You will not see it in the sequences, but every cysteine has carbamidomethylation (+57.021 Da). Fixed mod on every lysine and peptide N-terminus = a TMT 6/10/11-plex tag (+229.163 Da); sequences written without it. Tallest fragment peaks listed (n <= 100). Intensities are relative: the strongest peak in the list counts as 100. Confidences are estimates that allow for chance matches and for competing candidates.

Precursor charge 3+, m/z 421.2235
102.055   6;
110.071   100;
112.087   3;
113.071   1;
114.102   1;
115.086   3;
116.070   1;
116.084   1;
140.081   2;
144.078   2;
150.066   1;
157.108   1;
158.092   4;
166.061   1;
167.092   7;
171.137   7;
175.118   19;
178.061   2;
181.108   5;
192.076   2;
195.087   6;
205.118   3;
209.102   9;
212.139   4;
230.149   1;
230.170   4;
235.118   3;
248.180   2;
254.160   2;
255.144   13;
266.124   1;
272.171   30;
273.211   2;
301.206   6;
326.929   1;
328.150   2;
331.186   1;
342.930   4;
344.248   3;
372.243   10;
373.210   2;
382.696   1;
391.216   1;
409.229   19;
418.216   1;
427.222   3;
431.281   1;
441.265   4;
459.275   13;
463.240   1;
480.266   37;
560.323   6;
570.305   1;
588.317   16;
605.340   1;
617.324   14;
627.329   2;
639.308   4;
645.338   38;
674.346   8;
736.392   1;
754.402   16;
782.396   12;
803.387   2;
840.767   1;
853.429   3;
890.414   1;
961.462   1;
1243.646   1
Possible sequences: {"AASEGHAHPR": "99%"}
Chemical formula: C50[13C]4H85N18[15N]O16
Mass error: -3.1 ppm
Matched intensity: 90%
Bond coverage: 9 of 9
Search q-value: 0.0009
Organism: Nematostella vectensis
Precursor neutral mass: 1260.649 Da
Peptide ends: one end was not made by the enzyme
Residues the ladder does not order: none
Interpreted peaks: y1 = 175.118 | y2 = 272.171 | y3 = 409.229 | y3²⁺ = 205.118 | y4 = 480.266 | y5 = 617.324 | y6 = 674.346 | y7 = 803.387 | y8 = 890.414 | y9 = 961.462 | b1 = 301.206 | b2 = 372.243 | b3 = 459.275 | b4 = 588.317 | b5 = 645.338 | b6 = 782.396 | b7 = 853.429 | b7²⁺ = 427.222 | y1-H2O = 157.108 | y1-NH3 = 158.092 | y2-H2O = 254.160 | y2-NH3 = 255.144 | y3-H2O = 391.216 | y4-NH3 = 463.240 | b3-H2O = 441.265 | b4-H2O = 570.305 | b5-H2O = 627.329 | b6-H2O²⁺ = 382.696 | b7-H2O²⁺ = 418.216 | a1 = 273.211 | a2 = 344.248 | a3 = 431.281 | a4 = 560.323 | a6 = 754.402 | GH-CO internal = 167.092 | HA-CO internal = 181.108 | GH internal = 195.087 | HA internal = 209.102 | HP internal = 235.118 | GHA internal = 266.124 | imm. E = 102.055 | imm. H = 110.071 | imm. R-NH3 = 112.087 | cleaved tag = 230.170

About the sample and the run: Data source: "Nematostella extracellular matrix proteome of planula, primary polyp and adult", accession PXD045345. The sample analysed here came from Nematostella vectensis. Conditions of this sample: material: decellularized mesoglea (extracellular matrix). The peptides come from proteins digested with trypsin. Instrument used: Q Exactive.